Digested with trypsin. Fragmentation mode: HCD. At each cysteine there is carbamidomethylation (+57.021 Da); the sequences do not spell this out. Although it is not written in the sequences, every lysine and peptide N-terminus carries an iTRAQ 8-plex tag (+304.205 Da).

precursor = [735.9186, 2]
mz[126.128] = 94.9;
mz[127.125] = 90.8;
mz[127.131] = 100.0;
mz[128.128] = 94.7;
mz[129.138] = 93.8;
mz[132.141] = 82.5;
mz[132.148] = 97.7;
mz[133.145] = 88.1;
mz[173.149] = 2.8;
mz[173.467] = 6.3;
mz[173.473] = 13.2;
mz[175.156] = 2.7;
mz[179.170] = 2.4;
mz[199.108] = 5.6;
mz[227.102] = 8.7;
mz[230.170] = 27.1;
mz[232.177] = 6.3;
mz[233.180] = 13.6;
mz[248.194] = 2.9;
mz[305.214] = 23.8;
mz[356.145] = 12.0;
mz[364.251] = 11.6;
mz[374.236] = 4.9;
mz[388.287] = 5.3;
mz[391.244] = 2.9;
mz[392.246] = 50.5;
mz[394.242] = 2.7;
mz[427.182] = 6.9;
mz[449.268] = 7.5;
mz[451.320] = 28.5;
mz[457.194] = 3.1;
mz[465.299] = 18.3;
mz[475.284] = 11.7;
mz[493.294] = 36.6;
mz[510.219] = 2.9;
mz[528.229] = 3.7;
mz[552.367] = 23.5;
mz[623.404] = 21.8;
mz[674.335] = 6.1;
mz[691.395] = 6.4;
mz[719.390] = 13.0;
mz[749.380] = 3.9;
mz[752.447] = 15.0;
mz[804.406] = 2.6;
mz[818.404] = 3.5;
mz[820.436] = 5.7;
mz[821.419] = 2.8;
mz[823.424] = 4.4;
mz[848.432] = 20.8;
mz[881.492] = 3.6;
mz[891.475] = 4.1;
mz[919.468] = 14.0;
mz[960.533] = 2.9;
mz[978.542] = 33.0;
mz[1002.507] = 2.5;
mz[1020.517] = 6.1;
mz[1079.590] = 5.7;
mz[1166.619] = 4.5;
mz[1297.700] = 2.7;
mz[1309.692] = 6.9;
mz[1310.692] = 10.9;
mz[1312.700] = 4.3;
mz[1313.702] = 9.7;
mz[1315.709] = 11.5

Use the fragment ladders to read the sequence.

Precursor record: m/z 735.9186 | charge 2+ | neutral mass 1469.823 Da.

The y series goes from the C-terminus, and its starting value is water plus a proton (19.018):
y1 451.320: +432.302 = K(+304.21)
y2 552.367: +101.047 = T
y3 623.404: +71.037 = A
y4 752.447: +129.043 = E
y5 881.492: +129.045 = E
y6 978.542: +97.050 = P
y7 1079.590: +101.048 = T
Between the last y ion and the whole peptide (MH+): 391.24 = S with the terminal +304.21

b series | from N-terminus | start H+ (1.007):
b1 392.246: +391.239 = S with the terminal +304.21
b2 493.294: +101.048 = T
b4 719.390: +226.096 = a gap that fits E + P (order open)
b5 848.432: +129.042 = E
b6 919.468: +71.036 = A
b7 1020.517: +101.049 = T
From the end of the b ladder to the whole peptide (MH+, less water): 432.30 = K(+304.21)

The matching sequence is STPEEATK, which has a calculated mass of 1469.819 Da.

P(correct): 0.99
Marked peaks: y_1 = 451.320, y_2 = 552.367, y_3 = 623.404, y_4 = 752.447, y_5 = 881.492, y_6 = 978.542, y_7 = 1079.590, b_1 = 392.246, b_2 = 493.294, b_4 = 719.390, b_5 = 848.432, b_6 = 919.468, b_7 = 1020.517, y_6-H2O = 960.533, b_2-H2O = 475.284, b_7-H2O = 1002.507, a_1 = 364.251, a_2 = 465.299, a_4 = 691.395, a_5 = 820.436, a_6 = 891.475, int(PEE) = 356.145, int(PEEA) = 427.182, int(TPEE) = 457.194, int(PEEAT) = 528.229, cleaved tag = 305.214